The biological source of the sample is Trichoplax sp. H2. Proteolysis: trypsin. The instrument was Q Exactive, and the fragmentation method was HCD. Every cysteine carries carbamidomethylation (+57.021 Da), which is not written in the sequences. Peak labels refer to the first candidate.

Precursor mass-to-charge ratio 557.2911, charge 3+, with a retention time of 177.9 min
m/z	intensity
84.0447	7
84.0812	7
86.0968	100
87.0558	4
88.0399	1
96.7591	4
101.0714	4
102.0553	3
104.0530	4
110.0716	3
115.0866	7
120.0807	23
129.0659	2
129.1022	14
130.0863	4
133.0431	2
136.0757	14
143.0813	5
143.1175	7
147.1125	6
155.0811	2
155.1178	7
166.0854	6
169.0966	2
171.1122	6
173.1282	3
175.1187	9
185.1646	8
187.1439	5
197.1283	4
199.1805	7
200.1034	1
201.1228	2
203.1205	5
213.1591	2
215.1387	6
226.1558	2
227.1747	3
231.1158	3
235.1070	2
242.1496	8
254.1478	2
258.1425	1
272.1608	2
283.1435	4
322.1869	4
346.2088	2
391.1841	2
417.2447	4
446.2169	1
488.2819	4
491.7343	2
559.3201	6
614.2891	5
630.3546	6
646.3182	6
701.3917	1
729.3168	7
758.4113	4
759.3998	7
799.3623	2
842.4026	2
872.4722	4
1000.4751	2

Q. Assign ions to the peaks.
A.
imm(E-18)	84.0447
imm(K-17)	84.0812
imm(L/I)	86.0968
imm(E)	102.0553
imm(M)	104.0530
y1-18	129.1022
y1-17	130.0863
y1	147.1125
b2	169.0966
int(GAA)	200.1034
y2-17	201.1228
int(ALG)	242.1496
y3-17	272.1608
y4	346.2088
y5	417.2447
y6	488.2819
y7	559.3201
y8	630.3546
y9	701.3917
y10	758.4113
b8	799.3623

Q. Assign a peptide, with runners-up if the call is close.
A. APMPETTALGAAAAAGAAK
Estimated confidence: 0.99
Not ruled out: -

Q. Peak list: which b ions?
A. b2 and b8.